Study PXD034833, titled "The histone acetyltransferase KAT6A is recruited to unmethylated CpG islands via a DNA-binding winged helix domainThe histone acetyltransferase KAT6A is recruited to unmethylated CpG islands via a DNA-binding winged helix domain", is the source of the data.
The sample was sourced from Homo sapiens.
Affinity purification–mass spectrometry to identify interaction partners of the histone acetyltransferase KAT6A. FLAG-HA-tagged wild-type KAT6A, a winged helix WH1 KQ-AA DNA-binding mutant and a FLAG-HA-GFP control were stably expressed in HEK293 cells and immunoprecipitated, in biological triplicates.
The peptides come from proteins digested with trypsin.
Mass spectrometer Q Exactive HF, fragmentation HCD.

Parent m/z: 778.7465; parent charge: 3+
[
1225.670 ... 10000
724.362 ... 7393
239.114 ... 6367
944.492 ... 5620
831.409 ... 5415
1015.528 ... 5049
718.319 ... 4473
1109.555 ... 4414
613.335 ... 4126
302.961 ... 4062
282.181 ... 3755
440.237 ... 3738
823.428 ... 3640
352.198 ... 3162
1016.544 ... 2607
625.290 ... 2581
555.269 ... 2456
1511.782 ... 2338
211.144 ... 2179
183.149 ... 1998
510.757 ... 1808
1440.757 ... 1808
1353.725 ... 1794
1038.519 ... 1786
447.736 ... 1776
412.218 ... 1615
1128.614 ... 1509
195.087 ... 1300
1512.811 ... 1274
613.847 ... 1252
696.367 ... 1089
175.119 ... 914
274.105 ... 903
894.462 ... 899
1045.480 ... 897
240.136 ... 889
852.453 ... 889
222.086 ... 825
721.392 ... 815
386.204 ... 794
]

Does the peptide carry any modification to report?
The answer is no.

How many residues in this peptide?
Its length is 22 residues.

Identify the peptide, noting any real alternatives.
THISDAVVASGAPLAILYDHQR
Confidence: secure, 99%
Competing matches: none close

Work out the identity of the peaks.
175.119 y1; 440.237 y3; 555.269 y4; 718.319 y5; 831.409 y6; 944.492 y7; 1015.528 y8; 1128.614 y9; 1225.670 y10; 613.335 y10^2; 1353.725 y12; 1440.757 y13; 1511.782 y14; 239.114 b2; 352.198 b3; 625.290 b6; 724.362 b7; 823.428 b8; 412.218 b8^2; 894.462 b9; 447.736 b9^2; 1038.519 b11; 1109.555 b12; 510.757 b11-H2O^2; 696.367 a7; 183.149 int PL-CO; 211.144 int PL; 274.105 int SDA; 282.181 int APL

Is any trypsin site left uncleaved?
Zero.

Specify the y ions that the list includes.
y1, y3, y4, y5, y6, y7, y8, y9, y10, y12, y13 and y14.

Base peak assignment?
m/z 1225.670 is y10: the last 10 residues (PLAILYDHQR), charge 1+.

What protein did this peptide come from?
Centrosome-associated protein 350 (CEP350, Q5VT06), residues 1461 to 1482.